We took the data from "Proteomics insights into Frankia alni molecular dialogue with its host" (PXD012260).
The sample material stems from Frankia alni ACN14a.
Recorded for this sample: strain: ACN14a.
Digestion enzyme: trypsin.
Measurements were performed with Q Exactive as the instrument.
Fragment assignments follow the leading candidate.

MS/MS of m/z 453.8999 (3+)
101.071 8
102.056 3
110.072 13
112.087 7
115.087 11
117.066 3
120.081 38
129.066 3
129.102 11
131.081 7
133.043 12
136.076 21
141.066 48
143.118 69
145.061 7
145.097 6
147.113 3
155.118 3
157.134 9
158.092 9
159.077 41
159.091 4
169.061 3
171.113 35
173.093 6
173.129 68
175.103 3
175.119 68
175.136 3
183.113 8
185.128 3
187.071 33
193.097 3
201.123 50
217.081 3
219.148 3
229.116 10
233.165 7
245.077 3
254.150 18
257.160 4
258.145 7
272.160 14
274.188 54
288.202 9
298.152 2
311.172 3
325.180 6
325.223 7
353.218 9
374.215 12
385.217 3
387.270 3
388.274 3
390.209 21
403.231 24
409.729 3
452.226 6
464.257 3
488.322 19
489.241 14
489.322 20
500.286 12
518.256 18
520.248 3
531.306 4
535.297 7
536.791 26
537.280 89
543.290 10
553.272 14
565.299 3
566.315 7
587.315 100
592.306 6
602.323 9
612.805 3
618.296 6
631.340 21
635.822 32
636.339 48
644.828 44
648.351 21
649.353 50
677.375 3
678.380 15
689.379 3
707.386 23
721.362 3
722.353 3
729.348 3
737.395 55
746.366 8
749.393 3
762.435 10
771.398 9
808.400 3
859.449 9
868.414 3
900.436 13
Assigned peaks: 175.119 y1, 274.188 y2, 403.231 y3, 518.256 y4, 631.340 y5, 746.366 y6, 859.449 y7, 536.791 y9^2+, 587.315 y10^2+, 644.828 y11^2+, 187.071 b2, 729.348 b7, 158.092 y1-17, 257.160 y2-17, 385.217 y3-18, 635.822 y11-18^2+, 169.061 b2-18, 159.077 a2, 102.056 immonium E, 112.087 immonium R-17
Call: ADTGRIDLDEVR
Confidence: confident
Not ruled out: none close
Chemical formula: C55H94N18O22; Calculated monoisotopic mass: 1358.6790 Da; Precursor mass error: -0.8 ppm; Share of listed intensity explained: 32%; Cleavages seen: 10 of 11; From protein: Serine hydroxymethyltransferase (glyA, Q0RRM8); Precursor neutral mass: 1358.678 Da
Another precursor seems to contribute: SAFLDAGAR (2+, m/z 454.23): 374.215 y4, 489.241 y5, 602.323 y6, 749.393 y7